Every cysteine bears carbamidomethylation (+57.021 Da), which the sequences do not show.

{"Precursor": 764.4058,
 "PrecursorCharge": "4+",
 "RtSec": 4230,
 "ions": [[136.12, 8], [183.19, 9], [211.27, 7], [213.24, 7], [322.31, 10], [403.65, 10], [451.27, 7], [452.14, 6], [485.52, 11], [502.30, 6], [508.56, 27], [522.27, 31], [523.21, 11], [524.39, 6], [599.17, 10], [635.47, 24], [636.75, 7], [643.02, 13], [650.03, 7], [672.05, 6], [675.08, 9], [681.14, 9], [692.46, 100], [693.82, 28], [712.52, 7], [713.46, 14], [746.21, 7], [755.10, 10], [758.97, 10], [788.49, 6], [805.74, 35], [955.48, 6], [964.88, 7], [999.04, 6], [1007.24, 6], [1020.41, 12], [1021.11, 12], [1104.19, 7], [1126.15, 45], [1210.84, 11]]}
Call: K(+43.01)VEQKIANDNSLNHEYLPILGLAEFR
Estimated confidence: 15%
Alternative assignments: KVEQK(+43.01)IANDNSLNHEYLPILGLAEFR (confidence 10%); (+43.01)-KVEQKIANDNSLNHEYLPILGLAEFR (confidence 5%); another sequence or form (confidence 70%)
These differ only in where the modification sits.
Neutral mass: 3053.594 Da
Annotation under the best match: 136.12 = immonium Y | 322.31 = y2+ | 403.65 = y7++ | 451.27 = y3+ | 508.56 = y9++ | 522.27 = y4+ | 523.21 = y4+ isotope | 635.47 = y5+ | 681.14 = b17+++ | 692.46 = y6+ | 713.46 = b18+++ | 805.74 = y7+ | 1020.41 = b17++ | 1210.84 = b21++

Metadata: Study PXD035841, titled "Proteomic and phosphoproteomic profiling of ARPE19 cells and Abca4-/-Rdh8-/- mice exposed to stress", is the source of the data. The study covers Homo sapiens and Mus musculus. The proteins underwent trypsin digestion. Measured on Orbitrap Fusion Lumos (HCD). The fragment scans are low resolution (about ±0.5 m/z).